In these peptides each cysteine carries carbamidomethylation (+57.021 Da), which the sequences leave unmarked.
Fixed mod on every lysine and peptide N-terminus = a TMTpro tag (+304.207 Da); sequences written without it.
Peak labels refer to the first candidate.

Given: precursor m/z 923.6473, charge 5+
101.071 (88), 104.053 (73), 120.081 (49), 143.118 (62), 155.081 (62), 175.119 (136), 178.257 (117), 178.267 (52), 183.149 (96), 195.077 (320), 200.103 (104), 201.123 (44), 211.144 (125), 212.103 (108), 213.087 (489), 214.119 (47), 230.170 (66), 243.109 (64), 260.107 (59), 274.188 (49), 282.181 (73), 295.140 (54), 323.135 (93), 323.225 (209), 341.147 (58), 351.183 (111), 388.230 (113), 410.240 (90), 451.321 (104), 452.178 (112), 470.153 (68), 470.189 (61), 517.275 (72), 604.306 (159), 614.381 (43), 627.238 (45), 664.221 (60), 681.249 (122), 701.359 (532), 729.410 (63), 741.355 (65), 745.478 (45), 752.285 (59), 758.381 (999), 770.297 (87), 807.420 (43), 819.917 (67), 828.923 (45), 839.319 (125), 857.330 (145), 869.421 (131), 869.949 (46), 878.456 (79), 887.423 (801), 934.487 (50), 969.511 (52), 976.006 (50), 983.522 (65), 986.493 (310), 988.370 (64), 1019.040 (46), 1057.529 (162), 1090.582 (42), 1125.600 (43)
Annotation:
175.119: y1 +R
274.188: y2 +V
388.230: y3 +N
517.275: y4 +E
604.306: y5 +S
701.359: y6 +P
351.183: y6++
758.381: y7 +G
887.423: y8 +E
986.493: y9 +V
1057.529: y10 +A
741.355: y7-NH3
869.421: y8-H2O
155.081: internal GP
183.149: internal PL-CO
200.103: internal AQ
211.144: internal PL
214.119: internal NV
243.109: internal QN
260.107: internal MQ
282.181: internal PLA
410.240: internal PLAQ
101.071: immonium Q
104.053: immonium M
120.081: immonium F
Possible identities:
* EM[+15.9949]QENDASMQNVVFDYLHATAFQGTPLAQAVEGPSENVR, 60%
* EMQENDASM[+15.9949]QNVVFDYLHATAFQGTPLAQAVEGPSENVR, 30%
The site of the modification is ambiguous.
Protein's organism: Mus musculus

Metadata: The sample was obtained from Mus musculus. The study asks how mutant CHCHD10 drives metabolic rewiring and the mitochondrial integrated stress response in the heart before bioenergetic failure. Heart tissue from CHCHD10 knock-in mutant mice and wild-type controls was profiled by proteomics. The sample: material: heart. Protease used: trypsin. Spectra from Orbitrap Fusion Lumos, fragmentation method HCD.